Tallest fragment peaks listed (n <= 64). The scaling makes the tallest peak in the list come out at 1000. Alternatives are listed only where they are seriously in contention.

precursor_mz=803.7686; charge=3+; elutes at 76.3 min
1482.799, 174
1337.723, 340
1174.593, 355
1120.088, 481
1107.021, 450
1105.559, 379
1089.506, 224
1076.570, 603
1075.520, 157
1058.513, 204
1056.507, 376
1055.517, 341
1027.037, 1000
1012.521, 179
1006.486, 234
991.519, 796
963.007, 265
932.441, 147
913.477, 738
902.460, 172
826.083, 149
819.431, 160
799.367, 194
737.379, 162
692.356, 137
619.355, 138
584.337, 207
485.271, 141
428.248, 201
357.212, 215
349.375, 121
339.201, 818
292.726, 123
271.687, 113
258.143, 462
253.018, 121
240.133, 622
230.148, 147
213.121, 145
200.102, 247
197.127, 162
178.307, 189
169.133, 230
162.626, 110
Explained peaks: 1337.723 y12, 819.431 y15++, 913.477 y17++, 963.007 y18++, 991.519 y19++, 1027.037 y20++, 1076.570 y21++, 1120.088 y22++, 258.143 b2, 357.212 b3, 428.248 b4, 485.271 b5, 584.337 b6, 240.133 b2-H2O, 339.201 b3-H2O, 230.148 a2
Match: [Carbamidomethyl]-ISVAGVTSSNVGYLAHAIHQVTK (confidence 40%) / other (confidence 60%)
Precursor neutral mass: 2408.284 Da

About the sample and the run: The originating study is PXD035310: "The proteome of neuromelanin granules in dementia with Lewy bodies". The material is from Homo sapiens. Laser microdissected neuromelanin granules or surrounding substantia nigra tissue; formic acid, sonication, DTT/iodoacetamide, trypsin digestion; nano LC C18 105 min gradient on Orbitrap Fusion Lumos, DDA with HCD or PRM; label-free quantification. The protease here was trypsin. Instrument: Orbitrap Fusion Lumos, HCD.